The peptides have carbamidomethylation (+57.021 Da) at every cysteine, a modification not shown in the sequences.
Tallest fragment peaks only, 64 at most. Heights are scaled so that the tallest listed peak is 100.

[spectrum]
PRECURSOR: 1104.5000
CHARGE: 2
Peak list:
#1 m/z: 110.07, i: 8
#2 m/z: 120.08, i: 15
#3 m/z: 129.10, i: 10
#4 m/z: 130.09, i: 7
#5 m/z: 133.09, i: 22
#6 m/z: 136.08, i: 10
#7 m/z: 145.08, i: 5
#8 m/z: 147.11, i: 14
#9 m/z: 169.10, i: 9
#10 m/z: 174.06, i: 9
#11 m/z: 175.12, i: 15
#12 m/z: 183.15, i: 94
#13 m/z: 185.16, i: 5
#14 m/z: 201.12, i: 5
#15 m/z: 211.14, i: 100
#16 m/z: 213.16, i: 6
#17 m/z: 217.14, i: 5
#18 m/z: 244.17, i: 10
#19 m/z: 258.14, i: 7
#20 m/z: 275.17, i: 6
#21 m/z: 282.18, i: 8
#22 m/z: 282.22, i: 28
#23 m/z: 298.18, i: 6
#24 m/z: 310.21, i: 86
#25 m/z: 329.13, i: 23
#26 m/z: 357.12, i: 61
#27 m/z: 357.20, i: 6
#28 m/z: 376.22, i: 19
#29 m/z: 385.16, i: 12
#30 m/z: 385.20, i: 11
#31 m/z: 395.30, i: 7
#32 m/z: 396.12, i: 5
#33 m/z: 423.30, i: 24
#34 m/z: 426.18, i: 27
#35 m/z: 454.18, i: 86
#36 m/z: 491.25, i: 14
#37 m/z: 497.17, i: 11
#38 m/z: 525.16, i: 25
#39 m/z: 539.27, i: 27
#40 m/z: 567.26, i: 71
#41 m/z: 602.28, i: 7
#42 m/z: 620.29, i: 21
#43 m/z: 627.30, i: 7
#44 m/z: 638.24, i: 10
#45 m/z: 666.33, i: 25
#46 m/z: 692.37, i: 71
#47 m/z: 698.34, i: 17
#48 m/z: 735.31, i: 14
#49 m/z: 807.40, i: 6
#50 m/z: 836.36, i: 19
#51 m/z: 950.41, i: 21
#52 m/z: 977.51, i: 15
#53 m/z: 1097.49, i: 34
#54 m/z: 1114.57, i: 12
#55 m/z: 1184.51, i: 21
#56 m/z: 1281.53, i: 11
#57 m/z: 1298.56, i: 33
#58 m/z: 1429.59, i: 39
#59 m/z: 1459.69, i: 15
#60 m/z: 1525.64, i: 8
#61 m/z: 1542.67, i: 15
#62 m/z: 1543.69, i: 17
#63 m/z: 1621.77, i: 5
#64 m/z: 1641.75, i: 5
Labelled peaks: {"y1": 147.11, "y2": 275.17, "y3": 376.22, "y4": 491.25, "y5": 620.29, "y6": 735.31, "y7": 836.36, "y8": 950.41, "y10": 1184.51, "y11": 1298.56, "y12": 1429.59, "y13": 1542.67, "y14": 1641.75, "b3": 357.12, "b4": 454.18, "b5": 567.26, "b6": 666.33, "y1-18": 129.10, "y1-17": 130.09, "y2-17": 258.14, "y5-18": 602.28, "y11-17": 1281.53, "y13-17": 1525.64, "a3": 329.13, "a4": 426.18, "a5": 539.27, "int. PL-28": 183.15, "int. LV-28": 185.16, "int. PL": 211.14, "int. LV": 213.16, "int. VPL": 310.21, "int. PLVL": 423.30, "F immonium": 120.08}
Rank 1: CN(-nh3)VPLVLMNSFNTDEDTQK (75%)
Neutral mass: 2206.985 Da

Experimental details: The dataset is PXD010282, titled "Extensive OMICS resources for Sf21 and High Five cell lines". Organisms in this study: Spodoptera frugiperda and Trichoplusia ni. Sample conditions: strain: Sf21; material: cells; extract: tryptic peptides, high pH reversed-phase prefractionated; method: MaxQuant Andromeda peak list, HCD FTMS. Digested with trypsin. Peaks come from MaxQuant's processed lists, in which most multiply charged fragments are given as 1+.